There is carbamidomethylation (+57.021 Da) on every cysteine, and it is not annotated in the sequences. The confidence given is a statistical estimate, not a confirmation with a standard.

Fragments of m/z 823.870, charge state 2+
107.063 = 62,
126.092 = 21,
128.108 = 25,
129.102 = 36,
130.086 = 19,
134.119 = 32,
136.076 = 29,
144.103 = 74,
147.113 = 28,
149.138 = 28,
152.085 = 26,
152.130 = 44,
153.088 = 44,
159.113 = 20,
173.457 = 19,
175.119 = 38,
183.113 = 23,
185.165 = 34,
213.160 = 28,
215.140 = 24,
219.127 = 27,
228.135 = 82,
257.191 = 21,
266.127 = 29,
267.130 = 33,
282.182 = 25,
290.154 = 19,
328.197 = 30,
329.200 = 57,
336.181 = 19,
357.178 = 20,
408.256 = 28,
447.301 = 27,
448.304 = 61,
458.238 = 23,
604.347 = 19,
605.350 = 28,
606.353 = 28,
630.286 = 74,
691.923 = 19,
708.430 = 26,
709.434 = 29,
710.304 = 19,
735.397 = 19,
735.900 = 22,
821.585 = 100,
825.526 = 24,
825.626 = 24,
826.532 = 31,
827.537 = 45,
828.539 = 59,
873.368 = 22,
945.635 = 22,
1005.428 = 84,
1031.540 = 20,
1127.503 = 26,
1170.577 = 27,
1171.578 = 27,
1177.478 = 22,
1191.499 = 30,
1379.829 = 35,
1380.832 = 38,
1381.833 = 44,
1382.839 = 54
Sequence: AGVVEGNFYDTEAM(+15.99)K (strong)
Molecular formula: C71H107N17O26S
Monoisotopic mass: 1645.7294 Da
Intensity explained: 13%
Bond coverage: 5 of 14
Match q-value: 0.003
Annotated peaks: 129.102 -> y(1)-H2O, 130.086 -> y(1)-NH3, 136.076 -> Y immonium, 147.113 -> y(1), 228.135 -> b(3), 710.304 -> y(6), 873.368 -> y(7), 1127.503 -> y(10)-CH4SO, 1191.499 -> y(10)

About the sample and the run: Recorded for this sample: organism: mouse cecal microbiota; treatment: 100% U-13C glucose labelling; medium: deoxygenated M9 medium with 0.3 g/L sodium thioglycolate; setting: anaerobic incubation. Proteolytic enzyme: trypsin. MS2 spectra: HCD, acquired on Orbitrap Fusion Lumos.